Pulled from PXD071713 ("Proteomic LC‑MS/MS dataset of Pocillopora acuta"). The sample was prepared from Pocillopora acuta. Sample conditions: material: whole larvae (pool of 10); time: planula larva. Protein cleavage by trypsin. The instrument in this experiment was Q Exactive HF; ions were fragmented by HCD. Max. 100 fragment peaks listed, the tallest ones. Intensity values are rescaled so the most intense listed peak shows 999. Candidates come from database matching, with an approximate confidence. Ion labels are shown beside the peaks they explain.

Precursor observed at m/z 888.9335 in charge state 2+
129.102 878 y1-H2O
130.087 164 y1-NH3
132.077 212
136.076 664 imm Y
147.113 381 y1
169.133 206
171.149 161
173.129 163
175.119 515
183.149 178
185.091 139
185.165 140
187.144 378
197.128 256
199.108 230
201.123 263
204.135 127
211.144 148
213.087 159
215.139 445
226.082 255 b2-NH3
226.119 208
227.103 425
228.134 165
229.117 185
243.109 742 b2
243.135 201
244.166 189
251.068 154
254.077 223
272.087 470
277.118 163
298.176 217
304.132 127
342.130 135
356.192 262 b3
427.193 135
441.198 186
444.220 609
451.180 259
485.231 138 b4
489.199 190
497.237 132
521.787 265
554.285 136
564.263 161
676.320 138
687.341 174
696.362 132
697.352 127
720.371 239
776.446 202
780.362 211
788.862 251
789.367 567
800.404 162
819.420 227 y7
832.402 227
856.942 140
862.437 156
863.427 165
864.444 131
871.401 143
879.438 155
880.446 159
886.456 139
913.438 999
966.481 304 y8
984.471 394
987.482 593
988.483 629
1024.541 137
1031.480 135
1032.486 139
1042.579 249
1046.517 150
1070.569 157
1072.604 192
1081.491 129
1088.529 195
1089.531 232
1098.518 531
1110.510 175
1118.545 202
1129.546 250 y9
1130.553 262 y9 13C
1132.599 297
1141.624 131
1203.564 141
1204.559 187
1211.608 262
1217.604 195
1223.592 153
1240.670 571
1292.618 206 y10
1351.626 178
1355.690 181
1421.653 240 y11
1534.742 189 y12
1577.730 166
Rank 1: NQIEYYFSEQNLTK
Chance of being right: 0.90
Modified residues: none | Monoisotopic mass: 1775.8366 Da | Matched intensity: 21% | Cleavages seen: 7 of 13 | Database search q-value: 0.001